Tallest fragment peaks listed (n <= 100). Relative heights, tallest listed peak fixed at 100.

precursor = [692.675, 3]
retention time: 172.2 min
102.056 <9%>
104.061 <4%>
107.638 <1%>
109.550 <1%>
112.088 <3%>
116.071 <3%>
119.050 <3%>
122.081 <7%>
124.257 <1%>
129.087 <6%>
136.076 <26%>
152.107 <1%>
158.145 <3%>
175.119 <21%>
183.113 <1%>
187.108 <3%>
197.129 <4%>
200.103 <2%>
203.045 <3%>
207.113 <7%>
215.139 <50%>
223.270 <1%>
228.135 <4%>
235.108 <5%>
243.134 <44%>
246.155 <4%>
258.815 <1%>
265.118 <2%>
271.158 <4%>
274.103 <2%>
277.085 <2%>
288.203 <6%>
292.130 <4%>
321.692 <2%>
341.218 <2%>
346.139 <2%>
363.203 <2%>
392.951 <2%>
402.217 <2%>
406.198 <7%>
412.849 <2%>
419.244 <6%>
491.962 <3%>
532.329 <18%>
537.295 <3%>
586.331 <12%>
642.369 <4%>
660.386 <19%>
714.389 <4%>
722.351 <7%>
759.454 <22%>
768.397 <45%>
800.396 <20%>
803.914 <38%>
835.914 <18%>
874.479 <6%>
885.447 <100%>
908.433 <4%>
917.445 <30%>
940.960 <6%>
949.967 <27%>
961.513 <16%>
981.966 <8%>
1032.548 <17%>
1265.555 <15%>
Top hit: LEYAGVM[+15.9949]ELASDVQLMLR and a sodium ion in place of a proton (+21.982 Da), position not fixed by the fragments (high)
Precursor neutral mass: 2075.003 Da
Peak assignments: immonium E (102.056), immonium R-NH3 (112.088), immonium Y (136.076), y1+ (175.119), internal YA-CO (207.113), a2+ (215.139), internal VQ (228.135), internal YA (235.108), b2+ (243.134), internal E[+21.9819]L (265.118), internal ASD (274.103), y2+ (288.203), internal YAG (292.130), internal VQL (341.218), y3-NH3+ (402.217), b3+ (406.198), y3+ (419.244), y4+ (532.329), y5+ (660.386), y12++ (722.351), y6+ (759.454), y14-CH4SO++ (768.397), y14++ (800.396), y15-CH4SO++ (803.914), y15++ (835.914), y7+ (874.479), y16-CH4SO++ (885.447), y16-H2O++ (908.433), y16++ (917.445), y17-CH4SO++ (949.967), y8+ (961.513), y17++ (981.966), y9+ (1032.548)

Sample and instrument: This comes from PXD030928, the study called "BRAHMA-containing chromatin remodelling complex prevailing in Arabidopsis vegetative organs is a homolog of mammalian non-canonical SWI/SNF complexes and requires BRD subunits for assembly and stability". The material is from Arabidopsis thaliana. Sample conditions: strain: Col-0; extract: GFP-Trap immunoprecipitate, on-bead tryptic digest. Proteins were digested with trypsin. Instrument: Orbitrap Exploris 480.